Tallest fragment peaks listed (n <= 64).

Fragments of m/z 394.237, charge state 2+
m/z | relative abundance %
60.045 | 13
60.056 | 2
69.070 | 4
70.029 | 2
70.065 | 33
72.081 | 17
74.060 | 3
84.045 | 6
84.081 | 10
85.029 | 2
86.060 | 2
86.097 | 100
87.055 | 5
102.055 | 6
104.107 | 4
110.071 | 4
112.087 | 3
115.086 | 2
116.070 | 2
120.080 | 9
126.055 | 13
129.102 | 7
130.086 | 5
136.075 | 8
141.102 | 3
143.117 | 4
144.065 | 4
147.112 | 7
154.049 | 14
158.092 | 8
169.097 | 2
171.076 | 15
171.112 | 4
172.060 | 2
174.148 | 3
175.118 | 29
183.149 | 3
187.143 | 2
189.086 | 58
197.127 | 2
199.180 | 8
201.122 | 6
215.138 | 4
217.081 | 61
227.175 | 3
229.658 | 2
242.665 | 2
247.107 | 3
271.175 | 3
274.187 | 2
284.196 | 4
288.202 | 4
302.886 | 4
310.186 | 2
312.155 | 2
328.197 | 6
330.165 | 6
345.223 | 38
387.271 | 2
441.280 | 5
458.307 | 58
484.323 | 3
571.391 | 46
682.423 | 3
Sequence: SEILGLR
Match confidence: 99%
Matched intensity: 69%
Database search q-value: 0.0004
Protein: Plakophilin-2 (Pkp2, Q9CQ73)
Residues: 188-194
Species: Mus musculus
Annotated peaks: a1 60.045, imm(E-18) 84.045, imm(L/I) 86.097, imm(E) 102.055, imm(R-17) 112.087, LG-28 internal 143.117, y1-17 158.092, LG internal 171.112, y1 175.118, a2 189.086, IL-28 internal 199.180, b2 217.081, IL internal 227.175, y4^2+ 229.658, y2-17 271.175, ILG internal 284.196, y2 288.202, b3-18 312.155, y3-17 328.197, b3 330.165, y3 345.223, y4-17 441.280, y4 458.307, y5 571.391, y6-18 682.423

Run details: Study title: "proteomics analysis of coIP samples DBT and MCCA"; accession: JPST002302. The sample is from Mus musculus. Sample details: genotype: wild type; treatment: anti-MCCA antibody pull-down. Proteolytic enzyme: trypsin. Data were collected with HCD fragmentation on Q Exactive.